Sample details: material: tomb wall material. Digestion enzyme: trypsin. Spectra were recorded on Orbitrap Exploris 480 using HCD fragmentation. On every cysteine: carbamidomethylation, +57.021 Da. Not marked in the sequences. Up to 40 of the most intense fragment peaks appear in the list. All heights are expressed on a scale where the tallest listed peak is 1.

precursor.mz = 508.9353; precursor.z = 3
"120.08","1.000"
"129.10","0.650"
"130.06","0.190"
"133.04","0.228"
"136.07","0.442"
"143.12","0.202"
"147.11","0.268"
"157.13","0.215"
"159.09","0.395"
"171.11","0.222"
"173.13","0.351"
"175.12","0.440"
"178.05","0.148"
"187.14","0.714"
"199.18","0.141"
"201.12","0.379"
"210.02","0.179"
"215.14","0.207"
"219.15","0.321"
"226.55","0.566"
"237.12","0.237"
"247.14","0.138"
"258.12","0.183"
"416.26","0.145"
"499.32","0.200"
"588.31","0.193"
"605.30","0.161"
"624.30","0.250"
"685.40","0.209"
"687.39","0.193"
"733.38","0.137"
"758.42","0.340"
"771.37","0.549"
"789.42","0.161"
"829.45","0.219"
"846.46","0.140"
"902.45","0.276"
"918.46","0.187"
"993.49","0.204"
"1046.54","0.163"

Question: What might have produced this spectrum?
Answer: TITYAELKDEVSR (99%)

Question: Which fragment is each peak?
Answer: 136.07 = Y immonium, 175.12 = y1, 187.14 = a2, 215.14 = b2, 237.12 = y4-NH3^2+, 733.38 = y6, 829.45 = y7-NH3, 846.46 = y7, 1046.54 = y9

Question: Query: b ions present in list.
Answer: b2.